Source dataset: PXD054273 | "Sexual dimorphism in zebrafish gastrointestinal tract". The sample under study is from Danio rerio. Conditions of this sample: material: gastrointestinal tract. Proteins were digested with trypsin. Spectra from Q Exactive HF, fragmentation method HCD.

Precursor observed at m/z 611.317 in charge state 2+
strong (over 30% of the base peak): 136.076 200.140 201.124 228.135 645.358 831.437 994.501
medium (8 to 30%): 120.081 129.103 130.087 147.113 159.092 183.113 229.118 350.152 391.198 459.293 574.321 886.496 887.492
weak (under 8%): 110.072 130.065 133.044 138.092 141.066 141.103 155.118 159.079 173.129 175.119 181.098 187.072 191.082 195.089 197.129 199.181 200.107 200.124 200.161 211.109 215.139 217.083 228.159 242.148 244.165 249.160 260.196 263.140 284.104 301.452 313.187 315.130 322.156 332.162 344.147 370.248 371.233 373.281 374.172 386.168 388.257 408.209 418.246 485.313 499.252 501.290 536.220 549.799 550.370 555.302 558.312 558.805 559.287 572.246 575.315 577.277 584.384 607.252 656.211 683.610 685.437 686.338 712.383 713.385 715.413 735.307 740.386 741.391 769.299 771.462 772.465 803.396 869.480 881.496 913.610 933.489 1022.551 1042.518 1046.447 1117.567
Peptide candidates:
* NLYWADAQLK: 99%
Modified residues: none; Calculated monoisotopic mass: 1220.6190 Da; Intensity explained: 60%; Source protein: Low-density lipoprotein receptor-related protein 2 (lrp2b, A0A8M9Q8X3); Protein positions: 4146-4155; Protein's organism: Danio rerio; Neutral mass: 1220.619 Da
Ion assignments:
129.103	y(1)-H2O
130.087	y(1)-NH3
136.076	Y immonium
147.113	y(1)
159.092	W immonium
187.072	internal AD
200.140	a(2)
211.109	b(2)-NH3
228.135	b(2)
242.148	internal QL
260.196	y(2)
313.187	internal AQL
315.130	internal DAQ
322.156	internal YW-CO
350.152	internal YW
370.248	y(3)-H2O
371.233	y(3)-NH3
374.172	b(3)-NH3
386.168	internal ADAQ
388.257	y(3)
391.198	b(3)
459.293	y(4)
574.321	y(5)
577.277	b(4)
645.358	y(6)
831.437	y(7)
994.501	y(8)